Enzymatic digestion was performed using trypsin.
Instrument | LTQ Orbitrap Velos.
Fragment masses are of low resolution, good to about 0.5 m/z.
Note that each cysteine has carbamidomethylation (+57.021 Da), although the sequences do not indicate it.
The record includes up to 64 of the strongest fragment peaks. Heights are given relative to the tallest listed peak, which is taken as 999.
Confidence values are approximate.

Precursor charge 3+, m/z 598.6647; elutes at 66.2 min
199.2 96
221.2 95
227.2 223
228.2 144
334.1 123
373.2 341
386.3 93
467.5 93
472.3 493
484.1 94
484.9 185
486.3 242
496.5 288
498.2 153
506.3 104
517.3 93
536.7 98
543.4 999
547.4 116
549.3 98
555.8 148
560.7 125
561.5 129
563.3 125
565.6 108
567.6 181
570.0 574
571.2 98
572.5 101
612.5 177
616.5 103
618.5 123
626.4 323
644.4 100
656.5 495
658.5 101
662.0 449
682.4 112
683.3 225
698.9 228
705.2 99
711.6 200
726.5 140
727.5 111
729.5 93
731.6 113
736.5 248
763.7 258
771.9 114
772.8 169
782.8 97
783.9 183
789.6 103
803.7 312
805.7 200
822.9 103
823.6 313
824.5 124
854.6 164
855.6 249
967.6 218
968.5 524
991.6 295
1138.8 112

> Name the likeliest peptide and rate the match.
VSVHLEASPAFLAVPEK - very high, 99%

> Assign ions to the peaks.
373.2 -> y3, 472.3 -> y4, 543.4 -> y5, 656.5 -> y6, 803.7 -> y7, 486.3 -> y9(2+), 565.6 -> y11(2+), 736.5 -> b7, 823.6 -> b8, 991.6 -> b10, 496.5 -> b10(2+), 1138.8 -> b11, 570.0 -> b11(2+), 626.4 -> b12(2+), 662.0 -> b13(2+), 711.6 -> b14(2+)

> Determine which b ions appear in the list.
b7, b8, b10, b11, b12, b13 and b14.

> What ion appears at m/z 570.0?
It is b11(2+) at m/z 570.0: the first 11 residues (VSVHLEASPAF), charge 2+.

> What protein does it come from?
Alpha-2-macroglobulin (JEQ12_014972, A0A836D4P6), residues 832 to 848 (other genes whose proteins hold it: 1).

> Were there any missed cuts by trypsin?
It has none.